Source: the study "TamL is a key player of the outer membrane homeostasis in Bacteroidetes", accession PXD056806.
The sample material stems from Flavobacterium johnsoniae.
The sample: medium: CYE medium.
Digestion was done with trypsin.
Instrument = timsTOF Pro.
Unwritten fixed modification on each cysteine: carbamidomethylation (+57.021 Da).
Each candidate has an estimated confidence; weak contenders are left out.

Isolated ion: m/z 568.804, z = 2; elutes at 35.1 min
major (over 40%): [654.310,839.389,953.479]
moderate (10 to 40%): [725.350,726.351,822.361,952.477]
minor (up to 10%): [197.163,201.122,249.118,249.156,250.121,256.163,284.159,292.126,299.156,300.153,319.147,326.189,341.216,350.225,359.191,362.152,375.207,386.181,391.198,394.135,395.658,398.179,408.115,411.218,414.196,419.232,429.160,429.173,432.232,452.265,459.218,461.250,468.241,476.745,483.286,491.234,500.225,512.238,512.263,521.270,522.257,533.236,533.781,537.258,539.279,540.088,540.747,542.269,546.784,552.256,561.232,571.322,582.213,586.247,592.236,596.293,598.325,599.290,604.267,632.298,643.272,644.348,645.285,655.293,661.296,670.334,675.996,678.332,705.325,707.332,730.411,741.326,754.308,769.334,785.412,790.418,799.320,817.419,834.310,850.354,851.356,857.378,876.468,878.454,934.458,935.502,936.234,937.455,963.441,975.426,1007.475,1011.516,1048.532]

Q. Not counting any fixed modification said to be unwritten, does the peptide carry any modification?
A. No, none.

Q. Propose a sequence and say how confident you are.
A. AILNADQYTK [0.99]

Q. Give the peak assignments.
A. 839.39: y_7 | 654.31: y_5 | 822.36: y_7-NH3 | 952.48: y_8 | 725.35: y_6 | 539.28: y_4 | 476.75: y_8++ | 411.22: y_3 | 934.46: y_8-H2O | 707.33: y_6-H2O | 429.17: int(NADQ) | 522.26: y_4-NH3 | 414.20: int(LNAD) | 521.27: y_4-H2O | 1048.53: y_9-NH3 | 319.15: y_5-NH3++ | 483.29: b_5 | 598.33: b_6

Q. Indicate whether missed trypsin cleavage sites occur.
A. No, none.